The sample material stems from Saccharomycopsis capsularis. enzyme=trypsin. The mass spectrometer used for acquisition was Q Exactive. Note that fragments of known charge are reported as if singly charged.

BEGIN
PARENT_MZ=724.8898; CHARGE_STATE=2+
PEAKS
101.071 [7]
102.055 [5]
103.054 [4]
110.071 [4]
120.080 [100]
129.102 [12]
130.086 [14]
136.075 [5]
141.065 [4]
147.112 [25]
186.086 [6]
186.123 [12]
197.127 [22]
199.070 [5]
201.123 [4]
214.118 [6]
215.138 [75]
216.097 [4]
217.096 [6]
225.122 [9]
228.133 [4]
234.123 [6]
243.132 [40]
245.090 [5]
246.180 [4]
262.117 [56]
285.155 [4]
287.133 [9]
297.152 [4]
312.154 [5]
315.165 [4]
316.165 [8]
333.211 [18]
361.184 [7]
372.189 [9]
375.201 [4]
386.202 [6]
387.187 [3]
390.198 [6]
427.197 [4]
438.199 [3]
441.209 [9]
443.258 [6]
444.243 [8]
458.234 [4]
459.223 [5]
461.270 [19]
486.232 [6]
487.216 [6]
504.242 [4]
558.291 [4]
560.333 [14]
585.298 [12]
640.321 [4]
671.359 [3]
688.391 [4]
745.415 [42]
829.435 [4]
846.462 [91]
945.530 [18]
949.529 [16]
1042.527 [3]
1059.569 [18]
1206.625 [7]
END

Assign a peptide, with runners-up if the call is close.
- ELFNVTGQVQSVK (99%)

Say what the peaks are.
imm. Q: 101.071
a1: 102.055
imm. F: 120.080
y1-H2O: 129.102
y1-NH3: 130.086
y1: 147.112
int GQ: 186.086
int NV-CO: 186.123
int VT: 201.123
int NV: 214.118
a2: 215.138
int QS: 216.097
b2-H2O: 225.122
int QV: 228.133
int FN-CO: 234.123
b2: 243.132
y2: 246.180
int FN: 262.117
int GQV: 285.155
int TGQ: 287.133
int NVT-H2O: 297.152
int NVT: 315.165
y3: 333.211
int FNV: 361.184
b3-H2O: 372.189
int LFN: 375.201
int VTGQ: 386.202
b3: 390.198
y4-H2O: 443.258
y4-NH3: 444.243
y4: 461.270
b4-H2O: 486.232
b4-NH3: 487.216
b4: 504.242
y5: 560.333
b5-H2O: 585.298
y6: 688.391
y7: 745.415
y8-NH3: 829.435
y8: 846.462
y9: 945.530
y10: 1059.569

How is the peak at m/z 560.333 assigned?
The identity of the m/z 560.333 peak is y5: the last 5 residues (VQSVK), charge 1+.